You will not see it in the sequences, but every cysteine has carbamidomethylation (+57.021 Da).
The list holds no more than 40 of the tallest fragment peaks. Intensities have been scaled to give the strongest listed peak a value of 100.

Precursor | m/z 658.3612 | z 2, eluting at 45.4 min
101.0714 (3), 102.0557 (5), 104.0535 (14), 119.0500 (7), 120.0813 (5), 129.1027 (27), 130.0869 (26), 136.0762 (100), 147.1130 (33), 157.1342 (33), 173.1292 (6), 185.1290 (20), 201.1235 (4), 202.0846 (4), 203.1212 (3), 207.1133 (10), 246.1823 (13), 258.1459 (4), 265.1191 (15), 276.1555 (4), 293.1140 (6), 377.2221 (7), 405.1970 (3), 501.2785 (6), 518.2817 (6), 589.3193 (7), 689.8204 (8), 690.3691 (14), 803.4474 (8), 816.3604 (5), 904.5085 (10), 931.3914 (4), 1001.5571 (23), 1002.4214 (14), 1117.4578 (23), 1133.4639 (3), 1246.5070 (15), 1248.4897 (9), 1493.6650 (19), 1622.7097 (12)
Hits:
1) ISNPTLTALEEK - 99%
Molecular formula: C57H98N14O21 | Precursor mass error: +3.6 ppm | Matched intensity: 35% | Backbone bonds with an ion: 10 of 11 | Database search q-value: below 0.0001
Assigned peaks: 102.0557 [immonium E], 129.1027 [y_1-H2O], 130.0869 [y_1-NH3], 147.1130 [y_1], 173.1292 [a_2], 201.1235 [b_2], 258.1459 [y_2-H2O], 276.1555 [y_2], 405.1970 [y_3], 501.2785 [y_9 2+], 518.2817 [y_4], 589.3193 [y_5], 690.3691 [y_6], 803.4474 [y_7], 904.5085 [y_8], 1001.5571 [y_9]

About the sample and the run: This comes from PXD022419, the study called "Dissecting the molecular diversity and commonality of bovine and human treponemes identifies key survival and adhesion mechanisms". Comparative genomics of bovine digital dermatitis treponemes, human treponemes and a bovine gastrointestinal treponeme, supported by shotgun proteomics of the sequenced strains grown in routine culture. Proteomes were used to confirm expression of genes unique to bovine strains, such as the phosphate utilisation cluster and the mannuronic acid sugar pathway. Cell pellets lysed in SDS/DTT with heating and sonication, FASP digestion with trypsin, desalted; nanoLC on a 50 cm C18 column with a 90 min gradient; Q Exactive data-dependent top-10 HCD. The sample: material: cell pellet. The digestion used trypsin. The instrument used was Q Exactive.